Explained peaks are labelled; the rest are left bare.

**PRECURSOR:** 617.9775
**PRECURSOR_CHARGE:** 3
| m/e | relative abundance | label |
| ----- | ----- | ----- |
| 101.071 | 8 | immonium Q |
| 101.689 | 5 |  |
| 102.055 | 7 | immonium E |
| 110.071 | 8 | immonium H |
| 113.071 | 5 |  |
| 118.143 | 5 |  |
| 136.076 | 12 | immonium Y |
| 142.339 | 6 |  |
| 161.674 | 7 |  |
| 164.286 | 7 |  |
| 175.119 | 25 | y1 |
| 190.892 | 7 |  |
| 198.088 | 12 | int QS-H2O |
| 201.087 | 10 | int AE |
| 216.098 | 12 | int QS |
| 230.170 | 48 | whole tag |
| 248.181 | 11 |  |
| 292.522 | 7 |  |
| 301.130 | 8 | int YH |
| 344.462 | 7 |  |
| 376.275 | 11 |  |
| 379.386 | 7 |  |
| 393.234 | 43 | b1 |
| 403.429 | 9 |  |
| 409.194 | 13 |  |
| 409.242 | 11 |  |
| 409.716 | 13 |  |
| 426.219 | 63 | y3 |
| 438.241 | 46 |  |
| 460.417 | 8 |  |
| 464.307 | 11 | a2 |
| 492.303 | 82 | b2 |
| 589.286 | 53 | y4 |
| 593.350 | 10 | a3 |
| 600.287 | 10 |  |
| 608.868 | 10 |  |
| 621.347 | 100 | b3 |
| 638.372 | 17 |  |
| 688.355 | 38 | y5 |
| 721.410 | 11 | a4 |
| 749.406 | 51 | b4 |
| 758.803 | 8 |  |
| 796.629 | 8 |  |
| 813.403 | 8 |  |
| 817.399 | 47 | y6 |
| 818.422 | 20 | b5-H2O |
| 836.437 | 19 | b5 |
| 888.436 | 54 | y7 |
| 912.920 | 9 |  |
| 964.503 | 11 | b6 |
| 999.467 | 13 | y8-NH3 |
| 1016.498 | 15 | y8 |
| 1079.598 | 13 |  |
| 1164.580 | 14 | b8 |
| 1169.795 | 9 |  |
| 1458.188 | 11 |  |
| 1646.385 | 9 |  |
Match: [+229.1629]-YVEQSQAEVYHNR 99%
Theoretical neutral mass: 1850.9114 Da
Precursor mass error: -0.4 ppm
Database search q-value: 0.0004
Protein match: Complex I assembly factor TIMMDC1, mitochondrial (TIMMDC1, A0A8I3RZG0)
Protein positions: 98-110
Organism: Canis lupus
Neutral mass: 1850.911 Da
Stretches of unproven order: H11-N12

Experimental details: The specimen is from Canis lupus familiaris. Sample conditions: strain: MDCK-II. The digesting enzyme was trypsin. Data acquired on Orbitrap Fusion Lumos.